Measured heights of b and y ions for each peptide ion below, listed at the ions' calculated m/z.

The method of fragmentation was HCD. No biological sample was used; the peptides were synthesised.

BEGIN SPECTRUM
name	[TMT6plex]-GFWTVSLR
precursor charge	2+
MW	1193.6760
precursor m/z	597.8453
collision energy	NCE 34
#, m/z, Relative, Annotation
1, 175.119, 999, y1
2, 287.192, 220, b1
3, 288.203, 80, y2
4, 375.235, 80, y3
5, 434.260, 240, b2
6, 454.753, 30, y7 2+
7, 474.303, 60, y4
8, 575.351, 160, y5
9, 620.339, 280, b3
10, 721.387, 579, b4
11, 761.430, 200, y6
12, 820.456, 370, b5
13, 907.488, 490, b6
14, 908.499, 270, y7
15, 1020.572, 150, b7
END SPECTRUM

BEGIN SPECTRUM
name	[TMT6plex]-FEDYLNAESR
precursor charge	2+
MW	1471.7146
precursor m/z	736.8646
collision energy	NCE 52
#, m/z, Relative, Annotation
1, 175.119, 529, y1
2, 262.151, 539, y2
3, 377.239, 240, b1
4, 391.194, 90, y3
5, 462.231, 50, y4
6, 506.281, 210, b2
7, 576.274, 20, y5
8, 621.308, 999, b3
9, 784.371, 140, b4
10, 852.421, 30, y7
11, 897.456, 20, b5
12, 1011.498, 10, b6
END SPECTRUM

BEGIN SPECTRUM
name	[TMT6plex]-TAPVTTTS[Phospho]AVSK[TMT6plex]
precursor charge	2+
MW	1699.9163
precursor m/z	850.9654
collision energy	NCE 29
#, m/z, Relative, Annotation
1, 331.218, 470, b1
2, 376.276, 529, y1
3, 402.255, 999, b2
4, 463.308, 490, y2
5, 499.308, 40, b3
6, 562.376, 110, y3
7, 598.376, 250, b4
8, 633.413, 260, y4
9, 699.424, 150, b5
10, 800.472, 120, b6
11, 901.519, 80, b7
12, 1103.555, 70, y8
13, 1238.623, 50, b10
END SPECTRUM

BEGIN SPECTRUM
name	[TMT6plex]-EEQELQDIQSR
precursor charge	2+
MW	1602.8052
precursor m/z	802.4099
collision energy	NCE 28
#, m/z, Relative, Annotation
1, 175.119, 182, y1
2, 359.213, 182, b1
3, 488.255, 272, b2
4, 503.294, 999, y4
5, 616.314, 91, b3
6, 745.357, 272, b4
7, 746.379, 182, y6
8, 858.441, 182, b5
9, 859.463, 182, y7
10, 986.499, 91, b6
11, 1101.526, 545, b7
12, 1116.564, 91, y9
END SPECTRUM

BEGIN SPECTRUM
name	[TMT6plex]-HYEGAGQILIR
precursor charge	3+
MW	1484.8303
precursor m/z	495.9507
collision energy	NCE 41
#, m/z, Relative, Annotation
1, 175.119, 500, y1
2, 184.118, 70, b1 2+
3, 265.650, 50, b2 2+
4, 288.203, 110, y2
5, 330.171, 50, b3 2+
6, 358.682, 310, b4 2+
7, 367.229, 999, b1
8, 394.200, 50, b5 2+
9, 401.287, 210, y3
10, 514.371, 220, y4
11, 530.292, 150, b2
12, 642.430, 40, y5
13, 659.335, 70, b3
14, 699.451, 170, y6
15, 716.357, 110, b4
16, 787.394, 50, b5
17, 827.510, 150, y8
END SPECTRUM

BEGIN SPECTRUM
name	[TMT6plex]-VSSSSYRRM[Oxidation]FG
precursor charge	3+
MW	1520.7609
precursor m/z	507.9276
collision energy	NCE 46
#, m/z, Relative, Annotation
1, 223.108, 310, y2
2, 329.239, 330, b1
3, 416.271, 999, b2
4, 498.769, 300, b7 2+
5, 503.303, 809, b3
6, 576.820, 60, b8 2+
7, 590.335, 420, b4
8, 650.337, 50, b9 2+
9, 677.367, 310, b5
10, 840.430, 120, b6
END SPECTRUM

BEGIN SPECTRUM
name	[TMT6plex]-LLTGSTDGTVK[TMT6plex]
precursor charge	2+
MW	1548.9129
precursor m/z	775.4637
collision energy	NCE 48
#, m/z, Relative, Annotation
1, 343.254, 999, b1
2, 376.276, 430, y1
3, 456.338, 340, b2
4, 475.344, 140, y2
5, 557.386, 110, b3
6, 576.392, 30, y3
7, 614.407, 60, b4
8, 633.413, 160, y4
9, 701.440, 40, b5
10, 748.440, 30, y5
11, 849.488, 10, y6
12, 917.514, 70, b7
13, 974.536, 30, b8
14, 993.541, 10, y8
15, 1094.589, 10, y9
END SPECTRUM

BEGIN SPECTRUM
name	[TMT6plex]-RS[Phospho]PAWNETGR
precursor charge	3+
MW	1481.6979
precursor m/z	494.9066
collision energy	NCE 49
#, m/z, Relative, Annotation
1, 175.119, 669, y1
2, 193.639, 999, b1 2+
3, 232.140, 200, y2
4, 277.138, 180, b2 2+
5, 333.188, 529, y3
6, 361.183, 30, b4 2+
7, 386.271, 150, b1
8, 462.231, 220, y4
9, 576.274, 420, y5
10, 762.353, 200, y6
11, 833.390, 90, y7
12, 930.443, 100, y8
END SPECTRUM

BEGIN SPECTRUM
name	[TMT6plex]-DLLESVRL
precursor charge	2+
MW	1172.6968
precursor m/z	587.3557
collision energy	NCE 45
#, m/z, Relative, Annotation
1, 132.102, 60, y1
2, 288.203, 150, y2
3, 345.197, 999, b1
4, 387.271, 60, y3
5, 458.281, 839, b2
6, 474.303, 300, y4
7, 521.808, 140, b7 2+
8, 571.365, 769, b3
9, 603.346, 190, y5
10, 700.408, 839, b4
11, 716.430, 539, y6
12, 787.440, 549, b5
13, 829.514, 370, y7
14, 886.508, 100, b6
END SPECTRUM

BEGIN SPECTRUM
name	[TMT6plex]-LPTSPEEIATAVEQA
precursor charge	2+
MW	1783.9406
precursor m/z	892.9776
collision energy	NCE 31
#, m/z, Relative, Annotation
1, 218.114, 343, y2
2, 343.254, 333, b1
3, 347.156, 141, y3
4, 446.225, 71, y4
5, 517.262, 20, y5
6, 541.355, 131, b3
7, 628.387, 575, b4
8, 854.482, 222, b6
9, 983.525, 999, b7
10, 1096.609, 323, b8
11, 1167.646, 283, b9
12, 1268.694, 161, b10
13, 1339.731, 192, b11
14, 1438.799, 131, b12
15, 1567.842, 91, b13
END SPECTRUM

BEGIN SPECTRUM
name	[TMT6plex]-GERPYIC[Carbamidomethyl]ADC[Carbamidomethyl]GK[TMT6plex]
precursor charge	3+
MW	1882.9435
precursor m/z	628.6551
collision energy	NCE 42
#, m/z, Relative, Annotation
1, 286.671, 170, b3 2+
2, 287.192, 80, b1
3, 297.168, 40, y3 2+
4, 335.198, 40, b4 2+
5, 376.276, 320, y1
6, 416.234, 330, b2
7, 416.729, 190, b5 2+
8, 433.297, 639, y2
9, 473.271, 80, b6 2+
10, 553.287, 210, b7 2+
11, 572.335, 150, b3
12, 588.805, 50, b8 2+
13, 593.328, 999, y3
14, 646.319, 929, b9 2+
15, 656.815, 50, y9 2+
16, 708.355, 480, y4
17, 726.334, 100, b10 2+
18, 734.866, 60, y10 2+
19, 754.845, 60, b11 2+
20, 779.392, 420, y5
21, 799.387, 30, y11 2+
22, 832.451, 60, b5
23, 939.423, 350, y6
24, 945.536, 60, b6
25, 1052.507, 70, y7
26, 1105.566, 30, b7
27, 1291.630, 190, b9
28, 1312.623, 90, y9
END SPECTRUM

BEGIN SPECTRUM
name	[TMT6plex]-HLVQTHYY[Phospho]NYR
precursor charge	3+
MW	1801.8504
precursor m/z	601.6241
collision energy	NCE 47
#, m/z, Relative, Annotation
1, 175.119, 250, y1
2, 184.118, 50, b1 2+
3, 240.660, 40, b2 2+
4, 290.194, 20, b3 2+
5, 338.182, 70, y2
6, 354.224, 30, b4 2+
7, 367.229, 999, b1
8, 452.225, 60, y3
9, 473.277, 10, b6 2+
10, 480.313, 589, b2
11, 498.192, 30, y6 2+
12, 579.382, 290, b3
13, 695.255, 120, y4
14, 707.440, 100, b4
15, 808.488, 40, b5
16, 858.318, 200, y5
17, 995.377, 40, y6
18, 1096.425, 20, y7
END SPECTRUM

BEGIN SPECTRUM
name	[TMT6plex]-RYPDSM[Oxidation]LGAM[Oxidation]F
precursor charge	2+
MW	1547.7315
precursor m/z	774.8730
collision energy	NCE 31
#, m/z, Relative, Annotation
1, 166.086, 149, y1
2, 313.122, 492, y2
3, 384.159, 75, y3
4, 386.271, 298, b1
5, 424.727, 104, b5 2+
6, 441.180, 89, y4
7, 498.245, 224, b6 2+
8, 549.335, 164, b2
9, 554.264, 119, y5
10, 554.787, 119, b7 2+
11, 583.297, 552, b8 2+
12, 618.816, 850, b9 2+
13, 692.334, 328, b10 2+
14, 761.414, 999, b4
15, 848.446, 89, b5
16, 995.482, 104, b6
17, 1000.411, 15, y9
18, 1108.566, 75, b7
19, 1165.587, 134, b8
20, 1236.624, 164, b9
END SPECTRUM